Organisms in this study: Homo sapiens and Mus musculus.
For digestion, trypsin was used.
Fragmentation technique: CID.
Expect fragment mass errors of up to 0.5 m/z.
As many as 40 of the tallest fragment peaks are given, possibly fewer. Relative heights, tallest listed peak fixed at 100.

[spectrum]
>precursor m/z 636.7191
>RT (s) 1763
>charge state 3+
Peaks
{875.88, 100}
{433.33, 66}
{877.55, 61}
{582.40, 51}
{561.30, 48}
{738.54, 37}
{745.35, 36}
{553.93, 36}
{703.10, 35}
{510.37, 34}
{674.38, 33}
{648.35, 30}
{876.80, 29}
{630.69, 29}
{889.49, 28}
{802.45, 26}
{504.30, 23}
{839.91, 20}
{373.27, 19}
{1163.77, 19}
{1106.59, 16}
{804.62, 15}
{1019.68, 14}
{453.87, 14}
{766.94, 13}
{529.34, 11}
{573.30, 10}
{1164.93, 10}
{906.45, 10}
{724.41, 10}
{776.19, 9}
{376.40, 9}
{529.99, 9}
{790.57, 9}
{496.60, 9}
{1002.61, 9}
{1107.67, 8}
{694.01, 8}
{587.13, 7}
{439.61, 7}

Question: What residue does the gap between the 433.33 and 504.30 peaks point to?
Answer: Peak-to-peak difference 70.97; matches alanine (A), residue mass 71.04.

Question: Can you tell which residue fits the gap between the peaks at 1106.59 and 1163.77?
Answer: The residue matching the gap of 57.18 is glycine (G), residue mass 57.02.

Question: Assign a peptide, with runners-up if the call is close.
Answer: [TMT6plex]-AGPRPVVLSGPSGAGK[TMT6plex]
How sure: confident, 99%

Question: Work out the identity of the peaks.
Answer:
- y6++, 373.27
- y1, 376.40
- y2, 433.33
- b7++, 453.87
- y3, 504.30
- b8++, 510.37
- b9++, 553.93
- y4, 561.30
- b10-H2O++, 573.30
- b10++, 582.40
- y5, 648.35
- b12++, 674.38
- b13-H2O++, 694.01
- b13++, 703.10
- b14++, 738.54
- y6, 745.35
- b15++ or y14-H2O++, 766.94
- y14++, 776.19
- y7, 802.45
- y15++, 804.62
- y8, 889.49
- b7, 906.45
- y9, 1002.61
- b8, 1019.68
- b9, 1106.59
- b9 M+1, 1107.67
- b10, 1163.77
- b10 M+1, 1164.93

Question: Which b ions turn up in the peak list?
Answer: b7, b8, b9, b10, b12, b13 and b14.

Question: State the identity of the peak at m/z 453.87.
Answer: m/z: 453.87 | Ion: b7++ | Description: the first 7 residues (AGPRPVV), charge 2+